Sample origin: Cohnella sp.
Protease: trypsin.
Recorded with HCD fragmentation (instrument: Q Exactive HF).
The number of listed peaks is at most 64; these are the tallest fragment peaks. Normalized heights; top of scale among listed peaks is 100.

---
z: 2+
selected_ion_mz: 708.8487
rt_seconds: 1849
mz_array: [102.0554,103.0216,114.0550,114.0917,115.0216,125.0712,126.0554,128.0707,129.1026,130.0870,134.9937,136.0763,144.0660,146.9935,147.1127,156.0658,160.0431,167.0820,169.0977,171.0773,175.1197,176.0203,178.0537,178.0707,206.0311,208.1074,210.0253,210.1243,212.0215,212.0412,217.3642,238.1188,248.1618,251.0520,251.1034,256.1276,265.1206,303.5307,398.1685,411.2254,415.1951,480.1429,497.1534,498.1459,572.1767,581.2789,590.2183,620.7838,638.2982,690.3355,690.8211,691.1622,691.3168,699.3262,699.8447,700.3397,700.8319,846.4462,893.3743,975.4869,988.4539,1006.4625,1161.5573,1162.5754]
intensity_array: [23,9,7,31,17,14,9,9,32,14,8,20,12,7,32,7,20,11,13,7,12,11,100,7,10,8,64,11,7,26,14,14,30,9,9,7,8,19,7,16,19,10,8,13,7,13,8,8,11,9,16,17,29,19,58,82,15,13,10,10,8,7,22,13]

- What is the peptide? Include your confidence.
  #1 [Acetyl]-VNGEEHGQLYTK (85%)

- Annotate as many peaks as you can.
  y1 = 147.11; y2 = 248.16; y3 = 411.23; y7 = 846.45; y8 = 975.49; y10 = 1161.56; y10++ = 581.28; y11++ = 638.30; b2 = 256.13; b8 = 893.37; b9 = 1006.46; y1-H2O = 129.10; y1-NH3 = 130.09; b2-H2O = 238.12; b9-H2O = 988.45; a1 = 114.09; prec-H2O++ = 699.84; prec-NH3++ = 700.34; imm(E) = 102.06; imm(Y) = 136.08

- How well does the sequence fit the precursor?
  Against the calculated m/z of 708.8413, the error is +10.4 ppm.

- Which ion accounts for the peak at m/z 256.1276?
  m/z: 256.1276 | Ion: b2 | Description: the first 2 residues (VN), charge 1+

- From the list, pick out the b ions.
  b2, b8 and b9.